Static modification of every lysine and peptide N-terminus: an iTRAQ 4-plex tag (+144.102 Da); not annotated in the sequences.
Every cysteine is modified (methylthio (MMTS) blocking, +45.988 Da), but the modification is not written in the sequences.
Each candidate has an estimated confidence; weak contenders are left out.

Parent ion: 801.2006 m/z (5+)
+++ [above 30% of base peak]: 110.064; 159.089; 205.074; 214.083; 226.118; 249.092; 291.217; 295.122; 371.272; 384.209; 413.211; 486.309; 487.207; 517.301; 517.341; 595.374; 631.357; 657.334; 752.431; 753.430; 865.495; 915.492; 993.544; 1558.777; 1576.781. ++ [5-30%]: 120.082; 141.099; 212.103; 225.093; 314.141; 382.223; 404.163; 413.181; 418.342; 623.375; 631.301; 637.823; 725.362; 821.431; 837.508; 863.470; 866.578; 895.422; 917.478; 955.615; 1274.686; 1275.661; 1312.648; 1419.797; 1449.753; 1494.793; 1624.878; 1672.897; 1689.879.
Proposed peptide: IIDHEIQFGDYTIPAGWIFM(+15.99)GYPYVHFNPEK (0.90)
PTMs: oxidation on M20; Monoisotopic mass: 4000.9742 Da; Precursor mass error: -1.9 ppm; Explained intensity: 44%; Measured neutral mass: 4000.967 Da; Order not fixed by the main ion series: I1-I2, E5-I6, F8-D10, Y11-T12, P14-Y22, P23-V25, H26-F27, P29-E30
Annotated peaks: 291.217 [y1]; 517.301 [y3]; 631.357 [y4]; 915.492 [y6]; 1274.686 [y9]; 371.272 [b2]; 486.309 [b3]; 623.375 [b4]; 865.495 [b6]; 993.544 [b7]; 1312.648 [b10]; 1576.781 [b12]; 1689.879 [b13]; 1558.777 [b12-H2O]; 595.374 [a4]; 226.118 [int. PAG]; 120.082 [immonium F]; 159.089 [immonium W]

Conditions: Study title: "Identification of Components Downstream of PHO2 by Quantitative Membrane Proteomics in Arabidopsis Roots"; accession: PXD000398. Sample organism: Arabidopsis thaliana. Experimental condition: material: root; fraction: SCX fraction 48. Peptides were produced with trypsin as the protease. Measurements were performed with TripleTOF 5600 as the instrument.